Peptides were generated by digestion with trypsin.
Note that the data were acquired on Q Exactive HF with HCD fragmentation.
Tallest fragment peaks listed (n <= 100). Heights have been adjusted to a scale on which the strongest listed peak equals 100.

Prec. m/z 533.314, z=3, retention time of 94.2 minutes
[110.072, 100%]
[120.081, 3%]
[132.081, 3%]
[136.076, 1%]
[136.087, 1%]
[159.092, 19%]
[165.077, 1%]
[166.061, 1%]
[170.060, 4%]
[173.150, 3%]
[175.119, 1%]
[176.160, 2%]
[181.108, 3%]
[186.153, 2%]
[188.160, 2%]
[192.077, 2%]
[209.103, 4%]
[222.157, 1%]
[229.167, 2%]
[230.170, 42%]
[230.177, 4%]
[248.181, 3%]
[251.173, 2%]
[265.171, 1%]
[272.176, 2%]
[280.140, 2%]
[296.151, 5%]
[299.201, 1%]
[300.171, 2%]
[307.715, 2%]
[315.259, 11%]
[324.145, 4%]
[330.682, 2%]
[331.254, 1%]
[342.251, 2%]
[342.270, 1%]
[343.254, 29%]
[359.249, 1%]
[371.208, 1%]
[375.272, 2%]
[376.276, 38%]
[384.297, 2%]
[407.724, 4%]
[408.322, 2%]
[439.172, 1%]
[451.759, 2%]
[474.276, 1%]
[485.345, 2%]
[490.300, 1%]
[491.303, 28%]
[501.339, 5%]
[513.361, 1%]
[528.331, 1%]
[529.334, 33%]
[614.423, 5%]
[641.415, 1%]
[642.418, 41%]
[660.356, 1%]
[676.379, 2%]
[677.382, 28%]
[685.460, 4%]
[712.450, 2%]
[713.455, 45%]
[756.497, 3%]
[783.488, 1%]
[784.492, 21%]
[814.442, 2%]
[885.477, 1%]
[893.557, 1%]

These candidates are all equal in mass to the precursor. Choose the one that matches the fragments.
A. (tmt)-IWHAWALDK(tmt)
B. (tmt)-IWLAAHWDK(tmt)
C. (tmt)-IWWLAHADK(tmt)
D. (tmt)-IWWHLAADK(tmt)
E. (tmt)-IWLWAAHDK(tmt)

Choice B, (tmt)-IWLAAHWDK(tmt). How many b and y ions does each candidate match? 4 for A, 11 for B, 4 for C, 4 for D and 5 for E.

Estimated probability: 99%
Ion assignments: imm. H = 110.07; imm. W = 159.09; int. AH-CO = 181.11; int. AH = 209.10; whole tag = 230.17; int. WL-CO = 272.18; int. AAH = 280.14; int. HW-CO = 296.15; int. WL = 300.17; a1+ = 315.26; int. HW = 324.15; y3-NH3++ = 330.68; b1+ = 343.25; y1-NH3+ = 359.25; int. WLA = 371.21; y1+ = 376.28; y4++ = 407.72; int. HWD = 439.17; y2-NH3+ = 474.28; y2+ = 491.30; a2+ = 501.34; b2+ = 529.33; a3+ = 614.42; b3+ = 642.42; y3-NH3+ = 660.36; y3+ = 677.38; a4+ = 685.46; b4+ = 713.46; a5+ = 756.50; b5+ = 784.49; y4+ = 814.44; y5+ = 885.48